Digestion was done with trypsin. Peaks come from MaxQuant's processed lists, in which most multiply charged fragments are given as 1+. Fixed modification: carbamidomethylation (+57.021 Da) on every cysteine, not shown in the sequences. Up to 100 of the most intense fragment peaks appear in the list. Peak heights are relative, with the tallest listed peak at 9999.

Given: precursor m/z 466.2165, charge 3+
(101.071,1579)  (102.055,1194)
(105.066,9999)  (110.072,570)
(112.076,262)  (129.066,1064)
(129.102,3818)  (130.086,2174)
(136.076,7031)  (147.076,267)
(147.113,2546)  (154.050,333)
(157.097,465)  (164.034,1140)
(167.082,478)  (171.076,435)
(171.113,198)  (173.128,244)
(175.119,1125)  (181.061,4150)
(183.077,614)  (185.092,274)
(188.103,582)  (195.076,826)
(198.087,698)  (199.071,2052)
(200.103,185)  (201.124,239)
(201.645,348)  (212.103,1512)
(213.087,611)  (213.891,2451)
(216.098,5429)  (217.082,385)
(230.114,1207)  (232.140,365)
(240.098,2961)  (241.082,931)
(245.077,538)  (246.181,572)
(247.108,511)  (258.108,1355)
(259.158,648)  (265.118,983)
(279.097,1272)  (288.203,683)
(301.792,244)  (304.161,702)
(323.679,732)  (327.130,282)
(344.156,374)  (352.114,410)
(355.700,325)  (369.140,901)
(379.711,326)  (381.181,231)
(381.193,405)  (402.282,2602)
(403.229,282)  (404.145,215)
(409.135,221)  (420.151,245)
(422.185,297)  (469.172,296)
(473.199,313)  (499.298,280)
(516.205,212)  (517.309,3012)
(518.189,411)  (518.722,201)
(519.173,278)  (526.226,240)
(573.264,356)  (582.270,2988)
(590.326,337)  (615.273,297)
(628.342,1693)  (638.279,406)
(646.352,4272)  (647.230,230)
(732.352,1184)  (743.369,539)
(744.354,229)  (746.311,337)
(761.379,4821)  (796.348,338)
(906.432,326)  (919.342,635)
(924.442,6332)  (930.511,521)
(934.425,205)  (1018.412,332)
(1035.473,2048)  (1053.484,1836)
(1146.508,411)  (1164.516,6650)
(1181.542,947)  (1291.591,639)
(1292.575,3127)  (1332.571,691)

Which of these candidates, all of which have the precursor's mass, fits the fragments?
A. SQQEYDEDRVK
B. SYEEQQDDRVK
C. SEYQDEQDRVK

SQQEYDEDRVK, choice A. Matches (b and y ions) = 16 for A, 6 for B and 7 for C.

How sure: 0.99
Annotated peaks: 101.071 [immonium Q]; 102.055 [immonium E]; 129.102 [y1-H2O+]; 130.086 [y1-NH3+]; 136.076 [immonium Y]; 147.113 [y1+]; 188.103 [a2+]; 198.087 [b2-H2O+]; 199.071 [b2-NH3+]; 201.645 [y3++]; 216.098 [b2+]; 217.082 [int(DE-CO)]; 230.114 [int(QE-CO)]; 240.098 [int(QE-H2O)]; 245.077 [int(DE)]; 246.181 [y2+]; 258.108 [int(QE)]; 259.158 [y4++]; 279.097 [int(YD)]; 323.679 [y5++]; 327.130 [b3-NH3+]; 344.156 [b3+]; 381.193 [y6++]; 402.282 [y3+]; 473.199 [b4+]; 499.298 [y4-H2O+]; 516.205 [int(DEDR)]; 517.309 [y4+]; 582.270 [y9-H2O++]; 628.342 [y5-H2O+]; 646.352 [y5+]; 743.369 [y6-H2O+]; 744.354 [y6-NH3+]; 761.379 [y6+]; 906.432 [y7-H2O+]; 924.442 [y7+]; 1035.473 [y8-H2O+]; 1053.484 [y8+]; 1164.516 [y9-NH3+]; 1181.542 [y9+]; 1291.591 [y10-H2O+]; 1292.575 [y10-NH3+]